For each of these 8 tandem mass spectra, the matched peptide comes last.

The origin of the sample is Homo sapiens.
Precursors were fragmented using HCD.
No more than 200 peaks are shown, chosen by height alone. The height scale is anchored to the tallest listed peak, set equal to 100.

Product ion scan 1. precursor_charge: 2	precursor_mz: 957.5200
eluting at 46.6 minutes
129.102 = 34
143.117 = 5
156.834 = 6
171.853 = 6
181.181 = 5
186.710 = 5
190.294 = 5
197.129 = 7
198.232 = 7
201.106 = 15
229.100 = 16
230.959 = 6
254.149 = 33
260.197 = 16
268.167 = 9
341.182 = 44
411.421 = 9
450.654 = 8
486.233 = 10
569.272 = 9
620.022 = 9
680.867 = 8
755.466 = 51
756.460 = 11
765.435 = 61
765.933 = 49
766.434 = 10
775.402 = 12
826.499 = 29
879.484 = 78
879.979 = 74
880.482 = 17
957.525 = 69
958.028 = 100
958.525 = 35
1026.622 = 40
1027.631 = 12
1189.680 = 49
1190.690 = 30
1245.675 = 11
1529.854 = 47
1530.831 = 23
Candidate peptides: {"GVPMPDKYSLAPVAVELK": "fairly high, 90%"}
Elemental formula: C88H144N20O25S | Theoretical neutral mass: 1913.0332 Da | Bond coverage: 8 of 17 | Organism: Homo sapiens | Order not shown by the fragments: G1-V2, P5-K7, S9-L10, P12-E16, L17-K18
Labelled peaks: 129.102 (a2); 197.129 (internal VP); 201.106 (internal PM-CO); 229.100 (internal PM); 254.149 (b3); 260.197 (y2); 268.167 (internal APV); 341.182 (internal PDK); 569.272 (internal PMPDK); 755.466 (y7); 765.435 (y14^2+); 765.933 (y14^2+ isotope); 766.434 (y14^2+ 2nd isotope); 826.499 (y8); 879.484 (y16^2+); 879.979 (y16^2+ isotope); 880.482 (y16^2+ 2nd isotope); 957.525 (prec^2+); 958.028 (prec^2+ isotope); 958.525 (prec^2+ 2nd isotope); 1026.622 (y10); 1027.631 (y10 isotope); 1189.680 (y11); 1190.690 (y11 isotope); 1529.854 (y14)

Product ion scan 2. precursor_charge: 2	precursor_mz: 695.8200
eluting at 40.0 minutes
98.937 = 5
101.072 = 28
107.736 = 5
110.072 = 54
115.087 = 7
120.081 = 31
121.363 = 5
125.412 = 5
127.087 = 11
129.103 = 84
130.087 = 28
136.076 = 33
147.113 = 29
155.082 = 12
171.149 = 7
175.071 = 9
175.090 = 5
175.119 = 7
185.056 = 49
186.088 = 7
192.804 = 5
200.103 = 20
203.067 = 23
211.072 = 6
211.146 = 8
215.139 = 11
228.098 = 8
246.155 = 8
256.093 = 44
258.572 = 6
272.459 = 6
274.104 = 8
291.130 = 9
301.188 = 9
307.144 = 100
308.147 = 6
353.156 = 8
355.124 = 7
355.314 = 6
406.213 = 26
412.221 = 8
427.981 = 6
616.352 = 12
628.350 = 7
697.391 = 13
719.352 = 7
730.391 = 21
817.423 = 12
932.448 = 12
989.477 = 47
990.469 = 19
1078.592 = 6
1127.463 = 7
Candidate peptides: {"[+42.0106]-AC[+57.0215]KGDSGGPLVC[+57.0215]K": "fairly high, 90%"}
Elemental formula: C56H95N17O20S2 | Theoretical neutral mass: 1389.6381 Da | Bond coverage: 8 of 12 | Organism: Homo sapiens | Order not shown by the fragments: A1-K3, P9-L10
Labelled peaks: 129.103 (y1-H2O); 130.087 (y1-NH3); 147.113 (y1); 307.144 (y2); 308.147 (y2 isotope); 406.213 (y3); 616.352 (y5); 730.391 (y7); 817.423 (y8); 932.448 (y9); 989.477 (y10)

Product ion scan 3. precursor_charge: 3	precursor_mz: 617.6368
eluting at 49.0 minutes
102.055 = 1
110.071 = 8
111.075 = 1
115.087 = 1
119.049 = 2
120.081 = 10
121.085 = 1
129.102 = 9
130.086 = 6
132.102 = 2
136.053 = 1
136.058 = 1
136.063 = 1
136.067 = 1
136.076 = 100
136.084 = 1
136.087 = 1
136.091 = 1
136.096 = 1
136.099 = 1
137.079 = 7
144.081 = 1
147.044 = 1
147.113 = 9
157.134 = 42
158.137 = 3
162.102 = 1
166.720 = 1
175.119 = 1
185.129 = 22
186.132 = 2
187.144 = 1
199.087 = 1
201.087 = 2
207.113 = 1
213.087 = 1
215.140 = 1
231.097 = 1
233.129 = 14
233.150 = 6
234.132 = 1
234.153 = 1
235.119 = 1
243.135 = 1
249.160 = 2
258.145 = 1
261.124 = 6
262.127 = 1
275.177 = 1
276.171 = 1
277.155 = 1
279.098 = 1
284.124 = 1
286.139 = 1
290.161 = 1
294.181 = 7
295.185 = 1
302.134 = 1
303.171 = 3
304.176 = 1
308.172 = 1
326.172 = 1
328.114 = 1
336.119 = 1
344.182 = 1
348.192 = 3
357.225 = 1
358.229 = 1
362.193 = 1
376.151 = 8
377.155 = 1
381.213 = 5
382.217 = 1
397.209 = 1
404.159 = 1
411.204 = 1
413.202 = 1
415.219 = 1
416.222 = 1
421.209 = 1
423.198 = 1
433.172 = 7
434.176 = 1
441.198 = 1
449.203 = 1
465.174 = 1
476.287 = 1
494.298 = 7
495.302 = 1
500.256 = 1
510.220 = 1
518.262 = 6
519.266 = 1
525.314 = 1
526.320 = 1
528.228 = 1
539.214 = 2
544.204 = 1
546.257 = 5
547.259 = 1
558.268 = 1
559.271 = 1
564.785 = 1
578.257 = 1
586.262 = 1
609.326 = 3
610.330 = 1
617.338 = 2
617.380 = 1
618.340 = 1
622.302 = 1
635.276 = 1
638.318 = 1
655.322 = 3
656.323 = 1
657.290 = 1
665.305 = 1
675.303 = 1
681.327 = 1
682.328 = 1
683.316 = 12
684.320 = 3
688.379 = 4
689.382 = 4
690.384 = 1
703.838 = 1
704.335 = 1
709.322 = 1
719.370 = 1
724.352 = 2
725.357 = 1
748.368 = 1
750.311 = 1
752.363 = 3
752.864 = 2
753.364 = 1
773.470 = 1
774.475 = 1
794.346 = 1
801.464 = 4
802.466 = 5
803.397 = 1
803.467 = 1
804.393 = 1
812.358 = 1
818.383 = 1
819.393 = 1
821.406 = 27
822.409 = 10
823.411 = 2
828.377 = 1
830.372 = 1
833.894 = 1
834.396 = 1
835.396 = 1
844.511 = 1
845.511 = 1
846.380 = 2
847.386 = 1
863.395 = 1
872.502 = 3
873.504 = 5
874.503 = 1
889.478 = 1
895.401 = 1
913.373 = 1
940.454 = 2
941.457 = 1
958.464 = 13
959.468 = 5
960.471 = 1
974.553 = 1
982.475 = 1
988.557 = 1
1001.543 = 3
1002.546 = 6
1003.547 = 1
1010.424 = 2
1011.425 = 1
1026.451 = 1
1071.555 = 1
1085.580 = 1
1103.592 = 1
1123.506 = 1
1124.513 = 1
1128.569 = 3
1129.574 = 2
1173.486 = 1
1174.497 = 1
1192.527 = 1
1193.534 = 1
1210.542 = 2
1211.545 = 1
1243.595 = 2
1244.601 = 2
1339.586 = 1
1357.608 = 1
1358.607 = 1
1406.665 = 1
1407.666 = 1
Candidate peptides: {"ALYPYDGIHPDDLSFK": "high, 99%"}
Elemental formula: C87H123N19O26 | Theoretical neutral mass: 1849.8887 Da | Bond coverage: 14 of 15 | Organism: Homo sapiens | Order not shown by the fragments: A1-L2
Labelled peaks: 110.071 (imm(H)); 111.075 (imm(H) isotope); 120.081 (imm(F)); 121.085 (imm(F) isotope); 129.102 (y1-H2O); 130.086 (y1-NH3); 136.076 (imm(Y)); 147.113 (y1); 157.134 (a2); 158.137 (a2 isotope); 185.129 (b2); 186.132 (b2 isotope); 213.087 (internal PD); 233.129 (internal YP-CO); 234.132 (internal YP-CO isotope); 235.119 (internal HP); 261.124 (internal YP); 262.127 (internal YP isotope); 276.171 (y2-H2O); 277.155 (y2-NH3); 279.098 (internal YD); 286.139 (internal DGI); 294.181 (y2); 295.185 (y2 isotope); 308.172 (internal GIH); 328.114 (internal PDD); 336.119 (internal YDG); 348.192 (b3); 376.151 (internal PYD); 377.155 (internal PYD isotope); 381.213 (y3); 382.217 (y3 isotope); 411.204 (y7^2+); 423.198 (internal DGIH); 433.172 (internal PYDG); 434.176 (internal PYDG isotope); 441.198 (internal PDDL); 449.203 (internal YDGI); 465.174 (internal HPDD); 476.287 (y4-H2O); 494.298 (y4); 495.302 (y4 isotope); 528.228 (internal PDDLS); 539.214 (internal YPYD); 546.257 (internal PYDGI); 547.259 (internal PYDGI isotope); 564.785 (y10^2+); 609.326 (y5); 610.330 (y5 isotope); 622.302 (y11^2+); 675.303 (internal PDDLSF); 683.316 (internal PYDGIH); 684.320 (internal PYDGIH isotope); 703.838 (y12^2+); 704.335 (y12^2+ isotope); 724.352 (y6); 725.357 (y6 isotope); 752.363 (y13^2+); 752.864 (y13^2+ isotope); 753.364 (y13^2+ 2nd isotope); 803.397 (y7-H2O); 821.406 (y7); 822.409 (y7 isotope); 823.411 (y7 2nd isotope); 833.894 (y14^2+); 834.396 (y14^2+ isotope); 940.454 (y8-H2O); 941.457 (y8-H2O isotope); 958.464 (y8); 959.468 (y8 isotope); 960.471 (y8 2nd isotope); 1071.555 (y9); 1128.569 (y10); 1129.574 (y10 isotope); 1243.595 (y11); 1244.601 (y11 isotope); 1339.586 (b12-H2O); 1357.608 (b12); 1358.607 (b12 isotope); 1406.665 (y12); 1407.666 (y12 isotope)

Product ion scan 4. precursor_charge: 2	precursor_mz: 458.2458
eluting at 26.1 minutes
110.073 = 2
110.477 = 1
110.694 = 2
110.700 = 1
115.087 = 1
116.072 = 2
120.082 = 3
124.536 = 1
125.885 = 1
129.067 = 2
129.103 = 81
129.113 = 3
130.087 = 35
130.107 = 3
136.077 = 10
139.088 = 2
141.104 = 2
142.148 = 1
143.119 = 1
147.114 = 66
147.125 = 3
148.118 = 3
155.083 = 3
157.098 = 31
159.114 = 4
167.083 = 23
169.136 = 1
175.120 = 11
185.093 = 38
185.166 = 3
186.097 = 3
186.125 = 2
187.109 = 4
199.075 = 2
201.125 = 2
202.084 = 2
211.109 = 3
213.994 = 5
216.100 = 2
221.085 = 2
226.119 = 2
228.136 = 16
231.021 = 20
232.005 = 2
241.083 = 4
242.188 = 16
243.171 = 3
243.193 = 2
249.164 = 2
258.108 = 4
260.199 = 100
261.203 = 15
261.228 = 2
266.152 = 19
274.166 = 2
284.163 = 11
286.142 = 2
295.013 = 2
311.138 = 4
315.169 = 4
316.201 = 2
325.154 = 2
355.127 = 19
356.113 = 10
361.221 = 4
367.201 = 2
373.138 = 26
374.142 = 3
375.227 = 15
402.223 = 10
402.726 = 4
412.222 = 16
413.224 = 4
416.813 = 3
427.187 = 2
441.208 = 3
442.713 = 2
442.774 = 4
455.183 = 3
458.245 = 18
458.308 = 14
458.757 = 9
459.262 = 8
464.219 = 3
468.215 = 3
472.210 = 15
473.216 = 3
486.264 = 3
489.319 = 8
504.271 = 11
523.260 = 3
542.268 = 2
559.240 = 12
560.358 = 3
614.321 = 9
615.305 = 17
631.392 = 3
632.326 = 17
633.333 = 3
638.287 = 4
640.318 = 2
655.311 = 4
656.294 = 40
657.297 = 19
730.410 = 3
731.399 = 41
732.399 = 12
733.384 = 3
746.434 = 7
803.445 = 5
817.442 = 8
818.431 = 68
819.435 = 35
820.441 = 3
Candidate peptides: {"PSVQQ[+0.9840]DIK": "high, 99%"}
Elemental formula: C39H66N10O15 | Theoretical neutral mass: 914.4709 Da | Bond coverage: 7 of 7 | Organism: Homo sapiens | Order not shown by the fragments: none
Labelled peaks: 129.103 (y1-H2O); 130.087 (y1-NH3); 130.107 (y1-H2O isotope); 147.114 (y1); 148.118 (y1 isotope); 157.098 (a2); 159.114 (internal SV-CO); 167.083 (b2-H2O); 185.093 (b2); 186.097 (b2 isotope); 187.109 (internal SV); 228.136 (internal VQ); 242.188 (y2-H2O); 243.171 (y2-NH3); 243.193 (y2-H2O isotope); 258.108 (internal QQ[+0.9840]); 260.199 (y2); 261.203 (y2 isotope); 266.152 (b3-H2O); 284.163 (b3); 315.169 (internal SVQ); 373.138 (internal QQ[+0.9840]D); 374.142 (internal QQ[+0.9840]D isotope); 375.227 (y3); 412.222 (b4); 413.224 (b4 isotope); 458.245 (prec^2+); 472.210 (internal VQQ[+0.9840]D); 473.216 (internal VQQ[+0.9840]D isotope); 486.264 (y4-H2O); 504.271 (y4); 523.260 (b5-H2O); 614.321 (y5-H2O); 615.305 (y5-NH3); 632.326 (y5); 633.333 (y5 isotope); 638.287 (b6-H2O); 656.294 (b6); 657.297 (b6 isotope); 731.399 (y6); 732.399 (y6 isotope); 818.431 (y7); 819.435 (y7 isotope); 820.441 (y7 2nd isotope)

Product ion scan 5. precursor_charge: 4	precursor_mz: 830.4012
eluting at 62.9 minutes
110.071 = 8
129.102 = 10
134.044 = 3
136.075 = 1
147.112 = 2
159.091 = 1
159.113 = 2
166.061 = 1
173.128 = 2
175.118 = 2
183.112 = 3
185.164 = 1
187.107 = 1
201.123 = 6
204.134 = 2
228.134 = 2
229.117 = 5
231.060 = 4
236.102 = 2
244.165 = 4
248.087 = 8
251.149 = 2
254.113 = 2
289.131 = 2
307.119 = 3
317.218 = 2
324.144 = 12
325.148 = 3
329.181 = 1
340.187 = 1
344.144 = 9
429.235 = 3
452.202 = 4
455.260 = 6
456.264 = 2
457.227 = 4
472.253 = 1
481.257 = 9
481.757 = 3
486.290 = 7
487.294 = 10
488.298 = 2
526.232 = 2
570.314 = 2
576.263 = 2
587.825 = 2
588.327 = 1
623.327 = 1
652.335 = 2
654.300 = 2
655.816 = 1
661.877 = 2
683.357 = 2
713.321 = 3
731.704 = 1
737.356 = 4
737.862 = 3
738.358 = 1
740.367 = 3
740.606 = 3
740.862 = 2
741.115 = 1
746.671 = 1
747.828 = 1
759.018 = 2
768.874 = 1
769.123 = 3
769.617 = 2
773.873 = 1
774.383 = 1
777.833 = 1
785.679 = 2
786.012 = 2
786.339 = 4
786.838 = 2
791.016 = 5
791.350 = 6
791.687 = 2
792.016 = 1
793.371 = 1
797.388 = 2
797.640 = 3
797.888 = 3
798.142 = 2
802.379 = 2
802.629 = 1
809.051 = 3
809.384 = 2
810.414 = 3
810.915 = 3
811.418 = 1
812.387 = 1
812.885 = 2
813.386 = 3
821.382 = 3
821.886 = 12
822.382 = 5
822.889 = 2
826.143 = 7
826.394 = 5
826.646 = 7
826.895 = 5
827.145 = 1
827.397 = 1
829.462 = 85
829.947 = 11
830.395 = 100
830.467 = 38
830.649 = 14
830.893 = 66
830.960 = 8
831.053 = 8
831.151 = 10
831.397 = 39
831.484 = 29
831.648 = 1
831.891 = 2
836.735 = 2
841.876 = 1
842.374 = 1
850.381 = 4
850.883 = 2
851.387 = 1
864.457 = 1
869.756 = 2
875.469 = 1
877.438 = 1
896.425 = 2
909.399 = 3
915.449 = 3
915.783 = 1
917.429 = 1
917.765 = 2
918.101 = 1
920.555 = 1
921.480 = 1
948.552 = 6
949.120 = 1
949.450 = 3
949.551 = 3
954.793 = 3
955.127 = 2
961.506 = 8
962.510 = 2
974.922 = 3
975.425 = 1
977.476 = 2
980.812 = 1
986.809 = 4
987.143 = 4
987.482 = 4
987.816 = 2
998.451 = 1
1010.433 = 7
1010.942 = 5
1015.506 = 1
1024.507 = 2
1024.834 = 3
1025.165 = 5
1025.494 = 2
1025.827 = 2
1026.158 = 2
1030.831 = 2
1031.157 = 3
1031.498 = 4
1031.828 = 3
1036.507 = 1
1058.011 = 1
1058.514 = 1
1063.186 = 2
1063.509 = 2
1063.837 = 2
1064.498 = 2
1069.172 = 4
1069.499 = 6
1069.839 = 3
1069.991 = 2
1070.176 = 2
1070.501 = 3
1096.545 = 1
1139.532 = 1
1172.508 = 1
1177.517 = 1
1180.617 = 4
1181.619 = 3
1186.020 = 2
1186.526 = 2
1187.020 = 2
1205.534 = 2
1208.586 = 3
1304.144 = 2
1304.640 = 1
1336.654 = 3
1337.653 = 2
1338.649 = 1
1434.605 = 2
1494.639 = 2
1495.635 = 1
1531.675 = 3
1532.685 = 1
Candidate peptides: {"IDDLIKLHPESKDDKHGSYEDAVHSGALND": "high, 99%"}
Elemental formula: C142H220N40O52 | Theoretical neutral mass: 3317.5800 Da | Bond coverage: 18 of 29 | Organism: Homo sapiens | Order not shown by the fragments: K6-H8, P9-E10, S11-D14, G17-Y19, D21-A22, S25-A27
Labelled peaks: 110.071 (imm(H)); 134.044 (y1); 136.075 (imm(Y)); 201.123 (a2); 229.117 (b2); 231.060 (y2-NH3); 248.087 (y2); 329.181 (internal SGAL); 344.144 (b3); 429.235 (a4); 457.227 (b4); 570.314 (b5); 576.263 (y6); 587.825 (b10^2+); 588.327 (b10^2+ isotope); 713.321 (y7); 777.833 (y15-NH3^2+); 786.339 (y15^2+); 786.838 (y15^2+ isotope); 791.016 (y22^3+); 791.350 (y22^3+ isotope); 791.687 (y22^3+ 2nd isotope); 792.016 (y22^3+ 3rd isotope); 810.414 (b14^2+); 810.915 (b14^2+ isotope); 811.418 (b14^2+ 2nd isotope); 812.387 (y8); 826.143 (prec-NH3^4+); 826.394 (prec-NH3^4+ isotope); 826.646 (prec-NH3^4+ 2nd isotope); 826.895 (prec-NH3^4+ 3rd isotope); 830.395 (prec^4+); 830.649 (prec^4+ isotope); 841.876 (y16-NH3^2+); 842.374 (y16-NH3^2+ isotope); 850.381 (y16^2+); 850.883 (y16^2+ isotope); 851.387 (y16^2+ 2nd isotope); 920.555 (a8); 948.552 (b8); 949.551 (b8 isotope); 954.793 (y26^3+); 955.127 (y26^3+ isotope); 986.809 (b27^3+); 987.143 (b27^3+ isotope); 987.482 (b27^3+ 2nd isotope); 987.816 (b27^3+ 3rd isotope); 998.451 (y10); 1024.507 (b28^3+); 1024.834 (b28^3+ isotope); 1025.165 (b28^3+ 2nd isotope); 1025.494 (b28^3+ 3rd isotope); 1030.831 (y28^3+); 1031.157 (y28^3+ isotope); 1031.498 (y28^3+ 2nd isotope); 1031.828 (y28^3+ 3rd isotope); 1069.172 (y29^3+); 1069.499 (y29^3+ isotope); 1069.839 (y29^3+ 2nd isotope); 1070.176 (y29^3+ 3rd isotope); 1096.545 (b19^2+); 1177.517 (y22-NH3^2+); 1186.020 (y22^2+); 1186.526 (y22^2+ isotope); 1187.020 (y22^2+ 2nd isotope); 1434.605 (y14)

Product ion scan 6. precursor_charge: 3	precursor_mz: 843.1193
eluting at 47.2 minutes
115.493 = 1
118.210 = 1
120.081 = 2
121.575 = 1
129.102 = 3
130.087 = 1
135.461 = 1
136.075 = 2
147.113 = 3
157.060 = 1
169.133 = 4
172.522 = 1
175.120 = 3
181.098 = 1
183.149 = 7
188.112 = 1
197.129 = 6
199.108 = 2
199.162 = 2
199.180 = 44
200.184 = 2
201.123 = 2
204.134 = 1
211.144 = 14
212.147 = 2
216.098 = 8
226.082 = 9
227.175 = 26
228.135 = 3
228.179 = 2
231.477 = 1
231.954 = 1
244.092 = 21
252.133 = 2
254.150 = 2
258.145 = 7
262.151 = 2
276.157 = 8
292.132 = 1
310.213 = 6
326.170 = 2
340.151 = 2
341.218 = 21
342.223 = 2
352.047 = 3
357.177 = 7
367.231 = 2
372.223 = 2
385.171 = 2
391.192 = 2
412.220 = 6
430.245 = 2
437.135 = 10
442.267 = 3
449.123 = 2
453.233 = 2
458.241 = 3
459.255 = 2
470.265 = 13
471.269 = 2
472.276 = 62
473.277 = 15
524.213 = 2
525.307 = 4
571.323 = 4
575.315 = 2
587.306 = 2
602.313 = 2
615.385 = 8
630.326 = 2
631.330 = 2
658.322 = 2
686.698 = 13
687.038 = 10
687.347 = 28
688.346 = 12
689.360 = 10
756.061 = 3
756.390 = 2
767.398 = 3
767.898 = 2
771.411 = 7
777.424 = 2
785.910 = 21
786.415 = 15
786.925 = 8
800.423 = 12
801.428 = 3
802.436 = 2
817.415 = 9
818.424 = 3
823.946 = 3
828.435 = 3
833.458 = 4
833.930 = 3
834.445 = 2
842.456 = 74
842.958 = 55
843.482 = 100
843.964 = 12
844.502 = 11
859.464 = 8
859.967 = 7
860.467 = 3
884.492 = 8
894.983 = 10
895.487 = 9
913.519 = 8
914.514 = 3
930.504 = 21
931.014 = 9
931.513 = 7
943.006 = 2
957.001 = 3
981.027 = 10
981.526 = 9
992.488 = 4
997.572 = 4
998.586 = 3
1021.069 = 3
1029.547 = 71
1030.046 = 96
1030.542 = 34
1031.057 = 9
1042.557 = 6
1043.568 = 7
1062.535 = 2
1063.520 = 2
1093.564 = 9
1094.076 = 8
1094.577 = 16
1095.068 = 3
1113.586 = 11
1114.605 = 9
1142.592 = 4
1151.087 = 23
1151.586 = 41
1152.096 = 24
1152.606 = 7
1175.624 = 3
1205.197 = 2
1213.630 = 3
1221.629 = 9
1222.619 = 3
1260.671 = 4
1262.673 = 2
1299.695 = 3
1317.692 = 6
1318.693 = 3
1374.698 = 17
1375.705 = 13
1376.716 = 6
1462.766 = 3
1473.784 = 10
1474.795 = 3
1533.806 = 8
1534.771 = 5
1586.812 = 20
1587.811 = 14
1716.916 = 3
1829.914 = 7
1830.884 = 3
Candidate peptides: {"IINEPTAAAIAYGLDRRGAGERNV": "fairly high, 90%"}
Elemental formula: C108H179N35O35 | Theoretical neutral mass: 2526.3303 Da | Bond coverage: 12 of 23 | Organism: Homo sapiens | Order not shown by the fragments: G13-R17, G18-V24
Labelled peaks: 136.075 (imm(Y)); 199.180 (a2); 200.184 (a2 isotope); 227.175 (b2); 228.179 (b2 isotope); 292.132 (internal AYG); 341.218 (b3); 342.223 (b3 isotope); 357.177 (internal INE); 412.220 (internal PTAAA); 442.267 (a4); 453.233 (b4-NH3); 470.265 (b4); 471.269 (b4 isotope); 525.307 (internal PTAAAI); 767.398 (y14^2+); 767.898 (y14^2+ isotope); 823.946 (y15^2+); 859.464 (y16^2+); 859.967 (y16^2+ isotope); 860.467 (y16^2+ 2nd isotope); 894.983 (y17^2+); 895.487 (y17^2+ isotope); 913.519 (b17^2+); 930.504 (y18^2+); 931.014 (y18^2+ isotope); 931.513 (y18^2+ 2nd isotope); 981.027 (y19^2+); 981.526 (y19^2+ isotope); 1029.547 (y20^2+); 1030.046 (y20^2+ isotope); 1030.542 (y20^2+ 2nd isotope); 1142.592 (y22-NH3^2+); 1151.087 (y22^2+); 1151.586 (y22^2+ isotope); 1152.096 (y22^2+ 2nd isotope); 1152.606 (y22^2+ 3rd isotope); 1299.695 (y12); 1462.766 (y13); 1533.806 (y14)
Likely co-fragmented peptide: LPVGGFAELIGSNGPQK/2 at m/z 842.46, with 147.113 (y1); 211.144 (b2); 310.213 (b3); 630.326 (y6); 687.347 (y7); 771.411 (b8); 884.492 (b9); 997.572 (b10); 1042.557 (y10); 1260.671 (y12); 1317.692 (y13); 1473.784 (y15)

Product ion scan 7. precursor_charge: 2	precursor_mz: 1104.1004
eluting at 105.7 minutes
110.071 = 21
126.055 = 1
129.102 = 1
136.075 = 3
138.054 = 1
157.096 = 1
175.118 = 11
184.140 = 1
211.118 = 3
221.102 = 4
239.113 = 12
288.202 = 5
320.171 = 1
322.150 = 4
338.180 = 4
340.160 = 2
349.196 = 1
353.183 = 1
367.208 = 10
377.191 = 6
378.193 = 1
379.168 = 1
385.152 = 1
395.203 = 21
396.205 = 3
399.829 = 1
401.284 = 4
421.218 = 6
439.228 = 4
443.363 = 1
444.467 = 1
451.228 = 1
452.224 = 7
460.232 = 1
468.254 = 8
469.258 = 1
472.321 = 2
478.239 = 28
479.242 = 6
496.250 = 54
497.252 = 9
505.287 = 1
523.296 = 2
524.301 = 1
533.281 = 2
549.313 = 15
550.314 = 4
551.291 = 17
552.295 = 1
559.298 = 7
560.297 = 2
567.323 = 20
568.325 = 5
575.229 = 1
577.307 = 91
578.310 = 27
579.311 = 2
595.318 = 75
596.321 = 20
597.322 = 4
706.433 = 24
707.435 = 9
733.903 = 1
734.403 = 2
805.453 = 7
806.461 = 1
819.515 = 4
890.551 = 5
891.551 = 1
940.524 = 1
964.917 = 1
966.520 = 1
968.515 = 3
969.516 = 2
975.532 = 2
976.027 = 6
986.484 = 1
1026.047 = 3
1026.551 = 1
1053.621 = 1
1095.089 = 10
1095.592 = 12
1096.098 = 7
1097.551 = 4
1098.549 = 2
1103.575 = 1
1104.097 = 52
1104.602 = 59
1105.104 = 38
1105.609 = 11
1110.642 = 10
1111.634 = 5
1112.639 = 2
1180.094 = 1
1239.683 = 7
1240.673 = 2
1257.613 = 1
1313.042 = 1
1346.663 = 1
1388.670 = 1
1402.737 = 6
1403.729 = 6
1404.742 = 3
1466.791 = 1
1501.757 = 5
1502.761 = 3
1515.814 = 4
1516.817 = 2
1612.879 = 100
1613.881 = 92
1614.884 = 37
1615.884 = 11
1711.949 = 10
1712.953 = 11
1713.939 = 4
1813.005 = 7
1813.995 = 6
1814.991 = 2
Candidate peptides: {"GVTHTVPIYEGYALPHAILR": "high, 99%"}
Elemental formula: C103H159N27O27 | Theoretical neutral mass: 2206.1899 Da | Bond coverage: 17 of 19 | Order not shown by the fragments: G1-V2, P15-H16
Labelled peaks: 110.071 (imm(H)); 129.102 (a2); 136.075 (imm(Y)); 157.096 (b2); 175.118 (y1); 211.118 (internal TH-CO); 221.102 (internal TH-H2O); 239.113 (internal TH); 288.202 (y2); 320.171 (internal VTH-H2O); 322.150 (internal THT-H2O); 338.180 (internal VTH); 340.160 (internal THT); 367.208 (a4); 377.191 (b4-H2O); 378.193 (b4-H2O isotope); 395.203 (b4); 396.205 (b4 isotope); 401.284 (y3); 439.228 (internal VTHT); 468.254 (a5); 469.258 (a5 isotope); 472.321 (y4); 478.239 (b5-H2O); 479.242 (b5-H2O isotope); 496.250 (b5); 497.252 (b5 isotope); 567.323 (a6); 568.325 (a6 isotope); 577.307 (b6-H2O); 578.310 (b6-H2O isotope); 579.311 (b6-H2O 2nd isotope); 595.318 (b6); 596.321 (b6 isotope); 597.322 (b6 2nd isotope); 706.433 (y6); 707.435 (y6 isotope); 805.453 (b8); 806.461 (b8 isotope); 819.515 (y7); 890.551 (y8); 891.551 (y8 isotope); 940.524 (a9); 966.520 (y17-H2O^2+); 968.515 (b9); 969.516 (b9 isotope); 975.532 (y17^2+); 1026.047 (y18^2+); 1026.551 (y18^2+ isotope); 1053.621 (y9); 1095.089 (prec-H2O^2+); 1095.592 (prec-H2O^2+ isotope); 1096.098 (prec-H2O^2+ 2nd isotope); 1097.551 (b10); 1098.549 (b10 isotope); 1104.097 (prec^2+); 1104.602 (prec^2+ isotope); 1105.104 (prec^2+ 2nd isotope); 1105.609 (prec^2+ 3rd isotope); 1110.642 (y10); 1239.683 (y11); 1388.670 (b13); 1402.737 (y12); 1403.729 (y12 isotope); 1404.742 (y12 2nd isotope); 1501.757 (b14); 1502.761 (b14 isotope); 1515.814 (y13); 1516.817 (y13 isotope); 1612.879 (y14); 1613.881 (y14 isotope); 1614.884 (y14 2nd isotope); 1615.884 (y14 3rd isotope); 1711.949 (y15); 1712.953 (y15 isotope); 1813.005 (y16); 1813.995 (y16 isotope); 1814.991 (y16 2nd isotope)

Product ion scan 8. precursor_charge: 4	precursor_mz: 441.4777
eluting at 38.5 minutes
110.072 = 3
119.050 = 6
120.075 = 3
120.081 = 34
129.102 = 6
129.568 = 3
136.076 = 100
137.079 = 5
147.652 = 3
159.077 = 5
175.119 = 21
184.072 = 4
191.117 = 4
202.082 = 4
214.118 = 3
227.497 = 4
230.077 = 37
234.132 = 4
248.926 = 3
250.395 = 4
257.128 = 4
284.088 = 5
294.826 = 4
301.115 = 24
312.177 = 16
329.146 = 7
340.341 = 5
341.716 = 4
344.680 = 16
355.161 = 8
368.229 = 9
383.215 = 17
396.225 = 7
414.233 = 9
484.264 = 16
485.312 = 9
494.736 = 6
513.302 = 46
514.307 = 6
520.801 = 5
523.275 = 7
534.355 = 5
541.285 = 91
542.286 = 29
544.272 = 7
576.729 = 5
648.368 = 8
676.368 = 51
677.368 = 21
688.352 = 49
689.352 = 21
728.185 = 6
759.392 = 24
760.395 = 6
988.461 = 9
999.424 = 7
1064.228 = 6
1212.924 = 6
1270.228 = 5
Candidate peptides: {"KLGDVYVNDAFGTAHR": "high, 99%"}
Elemental formula: C78H119N23O24 | Theoretical neutral mass: 1761.8798 Da | Bond coverage: 11 of 15 | Order not shown by the fragments: K1-D4, N8-D9
Labelled peaks: 110.072 (imm(H)); 120.081 (imm(F)); 136.076 (imm(Y)); 137.079 (imm(Y) isotope); 159.077 (internal GT); 175.119 (y1); 202.082 (internal ND-CO); 214.118 (internal VN); 230.077 (internal ND); 301.115 (internal NDA); 312.177 (y2); 329.146 (internal VND); 344.680 (y6^2+); 383.215 (y3); 396.225 (b4-H2O); 414.233 (b4); 484.264 (y4); 485.312 (a5); 494.736 (y9^2+); 513.302 (b5); 514.307 (b5 isotope); 523.275 (y5-H2O); 541.285 (y5); 542.286 (y5 isotope); 544.272 (y10^2+); 648.368 (a6); 676.368 (b6); 677.368 (b6 isotope); 688.352 (y6); 689.352 (y6 isotope); 759.392 (y7); 760.395 (y7 isotope); 988.461 (y9)